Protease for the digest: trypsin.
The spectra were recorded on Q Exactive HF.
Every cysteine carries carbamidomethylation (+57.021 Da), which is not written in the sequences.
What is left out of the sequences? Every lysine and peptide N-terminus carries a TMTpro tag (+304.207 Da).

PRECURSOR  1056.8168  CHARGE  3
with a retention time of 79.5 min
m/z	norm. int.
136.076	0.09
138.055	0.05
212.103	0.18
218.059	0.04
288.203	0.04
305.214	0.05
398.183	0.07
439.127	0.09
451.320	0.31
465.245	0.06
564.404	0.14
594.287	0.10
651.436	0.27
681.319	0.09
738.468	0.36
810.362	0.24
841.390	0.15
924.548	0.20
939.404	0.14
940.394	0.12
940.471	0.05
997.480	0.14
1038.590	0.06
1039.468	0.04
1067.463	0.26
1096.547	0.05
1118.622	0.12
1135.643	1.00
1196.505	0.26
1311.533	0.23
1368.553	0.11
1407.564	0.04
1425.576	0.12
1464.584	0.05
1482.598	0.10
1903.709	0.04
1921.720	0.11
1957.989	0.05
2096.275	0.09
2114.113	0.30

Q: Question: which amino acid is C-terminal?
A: Lysine, symbol K.

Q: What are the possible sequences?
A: CESEEQEDGGGCYDIPNWSSLK
Confidence: confident

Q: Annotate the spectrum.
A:
136.076,Imm-Y
212.103,int. PN
218.059,int. GC
305.214,cleaved tag
398.183,int. PNW
439.127,int. CYD
451.320,y1
465.245,b1
564.404,y2
594.287,b2
651.436,y3
681.319,b3
738.468,y4
810.362,b4
924.548,y5
939.404,b5
1038.590,y6
1039.468,a6
1067.463,b6
1118.622,y7-NH3
1135.643,y7
1196.505,b7
1311.533,b8
1368.553,b9
1407.564,b10-H2O
1425.576,b10
1464.584,b11-H2O
1482.598,b11

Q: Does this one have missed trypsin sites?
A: The peptide contains none.

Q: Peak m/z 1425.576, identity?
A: The annotation at m/z 1425.576 is b10, which stands for the first 10 residues (CESEEQEDGG), charge 1+.

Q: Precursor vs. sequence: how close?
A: That is an error of -0.7 ppm, since the calculated m/z is 1056.8176.

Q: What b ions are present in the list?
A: b1, b2, b3, b4, b5, b6, b7, b8, b9, b10 and b11.